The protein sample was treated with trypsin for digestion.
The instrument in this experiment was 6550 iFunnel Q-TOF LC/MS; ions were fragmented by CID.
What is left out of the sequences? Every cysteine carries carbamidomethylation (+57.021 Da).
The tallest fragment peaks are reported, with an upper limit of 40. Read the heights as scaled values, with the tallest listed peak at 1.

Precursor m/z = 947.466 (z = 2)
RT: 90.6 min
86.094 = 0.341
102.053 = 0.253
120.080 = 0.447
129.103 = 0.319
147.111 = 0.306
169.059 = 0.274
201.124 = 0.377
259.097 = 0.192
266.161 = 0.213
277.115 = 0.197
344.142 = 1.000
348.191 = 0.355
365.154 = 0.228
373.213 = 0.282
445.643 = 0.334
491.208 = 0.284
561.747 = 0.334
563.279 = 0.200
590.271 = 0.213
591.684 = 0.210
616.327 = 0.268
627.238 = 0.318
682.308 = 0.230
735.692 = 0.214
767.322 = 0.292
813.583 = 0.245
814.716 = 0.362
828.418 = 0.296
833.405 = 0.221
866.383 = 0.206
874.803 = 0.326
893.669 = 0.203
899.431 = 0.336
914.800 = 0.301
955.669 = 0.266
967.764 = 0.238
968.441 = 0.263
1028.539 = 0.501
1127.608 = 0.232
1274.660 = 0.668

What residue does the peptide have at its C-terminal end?
Lysine, symbol K.

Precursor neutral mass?
The m/z less the proton mass (1.00728), all multiplied by 2, is 1892.917 Da.

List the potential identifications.
DLDFEFVTVDLSTGAHK
How sure: confident, 99%

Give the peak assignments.
86.094 [imm. L/I], 102.053 [imm. E], 120.080 [imm. F], 129.103 [y1-H2O], 147.111 [y1], 201.124 [a2], 266.161 [y2-H2O], 277.115 [int. FE], 344.142 [b3], 348.191 [int. FVT], 491.208 [b4], 767.322 [b6], 828.418 [y8], 833.405 [y15^2], 866.383 [b7], 1028.539 [y10], 1127.608 [y11], 1274.660 [y12]